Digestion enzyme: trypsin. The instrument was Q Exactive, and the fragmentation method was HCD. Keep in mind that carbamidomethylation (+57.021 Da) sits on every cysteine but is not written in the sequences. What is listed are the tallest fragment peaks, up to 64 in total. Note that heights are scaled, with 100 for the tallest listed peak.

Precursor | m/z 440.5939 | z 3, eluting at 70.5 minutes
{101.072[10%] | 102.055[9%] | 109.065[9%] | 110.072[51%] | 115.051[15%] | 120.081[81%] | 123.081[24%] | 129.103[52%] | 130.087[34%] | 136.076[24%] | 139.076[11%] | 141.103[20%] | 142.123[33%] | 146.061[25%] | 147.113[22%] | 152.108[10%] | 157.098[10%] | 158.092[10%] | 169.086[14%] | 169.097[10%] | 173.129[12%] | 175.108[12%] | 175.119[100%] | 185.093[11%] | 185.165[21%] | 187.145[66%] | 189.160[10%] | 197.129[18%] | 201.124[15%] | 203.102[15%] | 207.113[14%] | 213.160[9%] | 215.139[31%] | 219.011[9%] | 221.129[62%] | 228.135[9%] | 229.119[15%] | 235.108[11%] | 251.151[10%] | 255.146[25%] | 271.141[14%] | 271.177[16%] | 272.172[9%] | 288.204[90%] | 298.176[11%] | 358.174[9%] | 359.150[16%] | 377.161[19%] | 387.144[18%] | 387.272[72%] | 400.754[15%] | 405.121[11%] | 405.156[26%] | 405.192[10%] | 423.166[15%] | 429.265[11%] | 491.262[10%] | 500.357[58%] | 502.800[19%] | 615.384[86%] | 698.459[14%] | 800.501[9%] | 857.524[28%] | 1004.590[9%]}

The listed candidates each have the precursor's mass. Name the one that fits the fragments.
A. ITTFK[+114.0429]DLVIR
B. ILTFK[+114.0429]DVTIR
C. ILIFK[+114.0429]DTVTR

Answer: A
b and y ions with a match: 10 for A, 2 for B and 1 for C.

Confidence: confident, 99%
Ion assignments: {"175.119": "y(1)", "288.204": "y(2)", "387.272": "y(3)", "500.357": "y(4)", "615.384": "y(5)", "857.524": "y(6)", "429.265": "y(6)²⁺", "1004.590": "y(7)", "502.800": "y(7)²⁺", "215.139": "b(2)", "158.092": "y(1)-NH3", "271.177": "y(2)-NH3", "197.129": "b(2)-H2O", "298.176": "b(3)-H2O", "187.145": "a(2)", "175.108": "int(TT-CO)", "185.093": "int(TT-H2O)", "185.165": "int(LV-CO)", "201.124": "int(DL-CO)", "203.102": "int(TT)", "213.160": "int(LV)", "229.119": "int(DL)", "358.174": "int(K[+114.0429]D)", "491.262": "int(TFK[+114.0429])", "120.081": "immonium F"}